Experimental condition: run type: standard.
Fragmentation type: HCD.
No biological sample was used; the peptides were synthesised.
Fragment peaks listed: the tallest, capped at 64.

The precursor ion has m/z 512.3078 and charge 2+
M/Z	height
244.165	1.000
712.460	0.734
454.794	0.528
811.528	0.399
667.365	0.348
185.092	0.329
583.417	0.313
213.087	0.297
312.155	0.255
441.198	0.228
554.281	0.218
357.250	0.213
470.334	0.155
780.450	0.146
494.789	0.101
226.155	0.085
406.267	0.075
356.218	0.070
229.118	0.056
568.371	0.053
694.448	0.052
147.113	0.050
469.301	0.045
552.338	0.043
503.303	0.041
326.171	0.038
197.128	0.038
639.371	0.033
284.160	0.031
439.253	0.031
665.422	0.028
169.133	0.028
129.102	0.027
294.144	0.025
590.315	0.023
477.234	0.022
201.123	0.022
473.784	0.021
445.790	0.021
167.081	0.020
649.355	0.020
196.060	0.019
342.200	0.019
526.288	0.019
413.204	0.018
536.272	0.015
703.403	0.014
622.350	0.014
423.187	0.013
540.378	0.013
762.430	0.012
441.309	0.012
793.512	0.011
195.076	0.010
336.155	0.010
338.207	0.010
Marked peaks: 129.10 is y1-H2O, 147.11 is y1, 169.13 is internal PV-CO, 185.09 is a2, 195.08 is b2-H2O, 197.13 is internal PV, 201.12 is internal VE-CO, 213.09 is b2, 226.16 is y2-H2O, 229.12 is internal VE, 244.17 is y2, 284.16 is a3, 294.14 is b3-H2O, 312.16 is b3, 326.17 is internal PVE, 338.21 is internal EIL-H2O, 342.20 is internal VEI, 356.22 is internal EIL, 357.25 is y3, 406.27 is y7²⁺, 413.20 is a4, 423.19 is b4-H2O, 439.25 is internal PVEI, 441.20 is b4, 445.79 is y8-H2O²⁺, 454.79 is y8²⁺, 469.30 is internal EILI, 470.33 is y4, 503.30 is prec-H2O²⁺, 526.29 is a5, 536.27 is b5-H2O, 552.34 is internal PVEIL, 554.28 is b5, 583.42 is y5, 639.37 is a6, 649.36 is b6-H2O, 665.42 is internal PVEILI, 667.37 is b6, 694.45 is y6-H2O, 712.46 is y6, 780.45 is b7, 793.51 is y7-H2O, 811.53 is y7
Assignment: DPVEILIPK 99%
Mods: none | Formula: C48H82N10O14 | Calculated monoisotopic mass: 1022.6012 Da | Precursor mass error: -0.1 ppm | Explained intensity: 95% | Precursor neutral mass: 1022.601 Da | Order taken from the database: none